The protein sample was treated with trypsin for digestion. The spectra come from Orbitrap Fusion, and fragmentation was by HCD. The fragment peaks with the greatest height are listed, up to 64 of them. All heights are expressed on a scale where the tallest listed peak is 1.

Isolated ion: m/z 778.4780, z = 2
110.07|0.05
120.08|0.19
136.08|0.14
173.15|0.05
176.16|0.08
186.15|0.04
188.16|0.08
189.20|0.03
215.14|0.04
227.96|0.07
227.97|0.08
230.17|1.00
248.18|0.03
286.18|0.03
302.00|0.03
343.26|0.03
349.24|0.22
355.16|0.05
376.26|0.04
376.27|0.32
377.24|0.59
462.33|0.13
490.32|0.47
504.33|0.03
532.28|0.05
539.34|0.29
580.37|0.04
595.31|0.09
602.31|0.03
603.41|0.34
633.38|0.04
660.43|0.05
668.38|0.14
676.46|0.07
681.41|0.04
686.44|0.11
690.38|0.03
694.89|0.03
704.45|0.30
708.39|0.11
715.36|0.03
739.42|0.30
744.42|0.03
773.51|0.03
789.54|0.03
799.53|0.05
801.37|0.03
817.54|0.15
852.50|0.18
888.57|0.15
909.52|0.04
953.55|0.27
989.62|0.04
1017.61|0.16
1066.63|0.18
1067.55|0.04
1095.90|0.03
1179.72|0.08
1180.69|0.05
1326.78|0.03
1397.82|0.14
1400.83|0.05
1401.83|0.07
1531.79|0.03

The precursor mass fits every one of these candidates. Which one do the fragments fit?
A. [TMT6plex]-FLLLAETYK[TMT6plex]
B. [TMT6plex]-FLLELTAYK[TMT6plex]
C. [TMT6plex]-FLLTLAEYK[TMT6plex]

C.

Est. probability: 99%
Fragment assignments: 230.17 = intact tag, 377.24 = b1+, 490.32 = b2+, 603.41 = b3+, 376.27 = y1+, 704.45 = b4+, 739.42 = y4+, 539.34 = y2+, 953.55 = y6+, 349.24 = a1+, 120.08 = immonium F, 852.50 = y5+, 1066.63 = y7+, 1017.61 = b7+, 817.54 = b5+, 888.57 = b6+, 136.08 = immonium Y, 668.38 = y3+, 462.33 = a2+, 686.44 = b4-H2O+, 1179.72 = y8+, 676.46 = a4+, 799.53 = b5-H2O+, 1180.69 = b8+, 989.62 = a7+, 215.14 = int LT, 286.18 = int TLA, 789.54 = a5+